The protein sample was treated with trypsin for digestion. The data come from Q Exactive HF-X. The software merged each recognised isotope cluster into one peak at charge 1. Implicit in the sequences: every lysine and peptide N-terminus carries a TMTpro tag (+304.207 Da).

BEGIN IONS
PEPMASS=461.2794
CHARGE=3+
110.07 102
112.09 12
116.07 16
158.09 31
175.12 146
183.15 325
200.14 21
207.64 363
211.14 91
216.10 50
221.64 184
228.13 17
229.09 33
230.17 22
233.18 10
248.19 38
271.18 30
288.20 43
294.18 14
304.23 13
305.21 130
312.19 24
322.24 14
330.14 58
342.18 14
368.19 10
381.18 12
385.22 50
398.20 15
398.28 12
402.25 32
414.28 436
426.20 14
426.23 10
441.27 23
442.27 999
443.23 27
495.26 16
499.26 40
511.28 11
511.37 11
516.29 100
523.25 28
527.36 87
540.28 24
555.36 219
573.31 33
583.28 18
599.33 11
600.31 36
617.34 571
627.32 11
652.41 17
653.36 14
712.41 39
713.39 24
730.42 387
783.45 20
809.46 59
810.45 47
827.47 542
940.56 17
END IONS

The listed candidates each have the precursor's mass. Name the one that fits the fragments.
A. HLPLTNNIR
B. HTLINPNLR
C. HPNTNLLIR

It's A: HLPLTNNIR.

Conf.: 99%
Explained peaks: y1 at 175.12 | y2 at 288.20 | y3 at 402.25 | y4 at 516.29 | y5 at 617.34 | y6 at 730.42 | y7 at 827.47 | y8 at 940.56 | b1 at 442.27 | b1^2+ at 221.64 | b2 at 555.36 | b3 at 652.41 | y1-17 at 158.09 | y2-17 at 271.18 | y3-17 at 385.22 | y4-17 at 499.26 | y5-18 at 599.33 | y5-17 at 600.31 | y6-18 at 712.41 | y6-17 at 713.39 | y7-18 at 809.46 | y7-17 at 810.45 | a1 at 414.28 | a2 at 527.36 | int LP-28 at 183.15 | int NI-28 at 200.14 | int LP at 211.14 | int TN at 216.10 | int NI at 228.13 | int NN at 229.09 | int PLT-18 at 294.18 | int PLT at 312.19 | int TNN at 330.14 | int NNI at 342.18 | int PLTN at 426.23 | int LTNN at 443.23 | int PLTNN at 540.28 | int PLTNNI at 653.36 | imm H at 110.07 | imm R-17 at 112.09 | intact tag at 305.21